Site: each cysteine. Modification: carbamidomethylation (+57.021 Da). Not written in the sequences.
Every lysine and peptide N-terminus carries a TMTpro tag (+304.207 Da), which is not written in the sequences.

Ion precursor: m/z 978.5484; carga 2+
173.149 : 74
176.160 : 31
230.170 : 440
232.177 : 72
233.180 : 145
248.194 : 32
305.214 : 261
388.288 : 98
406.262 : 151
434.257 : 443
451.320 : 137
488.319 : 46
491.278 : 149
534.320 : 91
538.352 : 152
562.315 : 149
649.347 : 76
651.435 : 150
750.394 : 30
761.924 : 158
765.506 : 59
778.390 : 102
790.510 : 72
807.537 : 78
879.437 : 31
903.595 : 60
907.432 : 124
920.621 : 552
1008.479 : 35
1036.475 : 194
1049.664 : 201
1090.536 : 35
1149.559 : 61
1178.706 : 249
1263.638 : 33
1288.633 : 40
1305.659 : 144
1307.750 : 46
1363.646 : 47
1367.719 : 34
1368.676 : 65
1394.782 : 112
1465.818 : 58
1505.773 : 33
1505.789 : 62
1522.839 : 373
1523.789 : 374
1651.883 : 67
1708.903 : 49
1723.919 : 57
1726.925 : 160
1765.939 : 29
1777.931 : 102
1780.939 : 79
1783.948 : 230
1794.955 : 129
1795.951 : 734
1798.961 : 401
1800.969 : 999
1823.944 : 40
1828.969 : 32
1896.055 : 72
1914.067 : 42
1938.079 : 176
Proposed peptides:
#1 EGASEEEIRLSK 99%
Theoretical neutral mass: 1955.0821 Da | Share of listed intensity explained: 47% | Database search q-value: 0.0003 | From protein: Liver carboxylesterase 1 (CES1, P23141) | Precursor neutral mass: 1955.082 Da | Residues whose order the peaks leave open: none
Fragment ions:
305.214: cleaved tag
406.262: a1+
434.257: b1+
451.320: y1+
491.278: b2+
534.320: a3+
538.352: y2+
562.315: b3+
649.347: b4+
651.435: y3+
750.394: a5+
761.924: y11++
778.390: b5+
790.510: y4-NH3+
807.537: y4+
879.437: a6+
903.595: y5-NH3+
907.432: b6+
920.621: y5+
1008.479: a7+
1036.475: b7+
1049.664: y6+
1149.559: b8+
1178.706: y7+
1288.633: b9-NH3+
1305.659: b9+
1307.750: y8+
1394.782: y9+
1465.818: y10+
1505.773: b11+
1522.839: y11+

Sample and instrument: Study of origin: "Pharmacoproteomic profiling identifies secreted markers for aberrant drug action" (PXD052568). Sample origin: Homo sapiens. The sample: strain: HepaRG. The protein sample was treated with trypsin for digestion.